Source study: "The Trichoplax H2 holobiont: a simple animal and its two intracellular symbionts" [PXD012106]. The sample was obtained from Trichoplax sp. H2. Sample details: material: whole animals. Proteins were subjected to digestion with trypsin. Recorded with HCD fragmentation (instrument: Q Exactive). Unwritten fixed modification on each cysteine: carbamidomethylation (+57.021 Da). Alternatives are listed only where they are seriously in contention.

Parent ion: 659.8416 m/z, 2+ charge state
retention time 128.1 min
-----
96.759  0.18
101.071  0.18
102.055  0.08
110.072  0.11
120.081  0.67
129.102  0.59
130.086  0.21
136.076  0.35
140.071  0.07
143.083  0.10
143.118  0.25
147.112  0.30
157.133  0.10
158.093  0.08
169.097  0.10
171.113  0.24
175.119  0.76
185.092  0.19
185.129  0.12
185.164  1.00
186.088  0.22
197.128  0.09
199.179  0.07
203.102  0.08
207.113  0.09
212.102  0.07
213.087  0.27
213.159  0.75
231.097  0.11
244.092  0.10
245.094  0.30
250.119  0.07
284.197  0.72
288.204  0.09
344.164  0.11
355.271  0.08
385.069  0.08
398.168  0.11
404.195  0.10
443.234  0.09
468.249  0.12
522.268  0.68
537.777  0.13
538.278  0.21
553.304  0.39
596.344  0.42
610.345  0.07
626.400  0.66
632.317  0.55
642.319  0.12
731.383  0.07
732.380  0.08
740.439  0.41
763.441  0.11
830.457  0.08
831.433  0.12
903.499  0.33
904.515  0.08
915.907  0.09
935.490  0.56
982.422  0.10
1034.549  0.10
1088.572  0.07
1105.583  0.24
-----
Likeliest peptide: ETANYNPQLLR
Probability correct: 0.99
Calculated monoisotopic mass: 1317.6677 Da | Error: +0.7 ppm | Backbone bonds with an ion: 6 of 10 | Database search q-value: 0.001 | Protein: C2H2-type domain-containing protein (TRIADDRAFT_57313, B3RZ36) | Location: 95-105
Annotated peaks: 175.119: y1, 288.204: y2, 626.400: y5, 740.439: y6, 903.499: y7, 1088.572: y9, 231.097: b2, 158.093: y1-NH3, 213.087: b2-H2O, 398.168: b4-H2O, 102.055: a1, 203.102: a2, 101.071: immonium Q, 136.076: immonium Y
Likely co-fragmented peptide: VIAVGDKIPSYR, 2+, precursor 659.38. Ions: 213.159: b2, 284.197: b3, 522.268: y4, 763.441: y6, 935.490: y8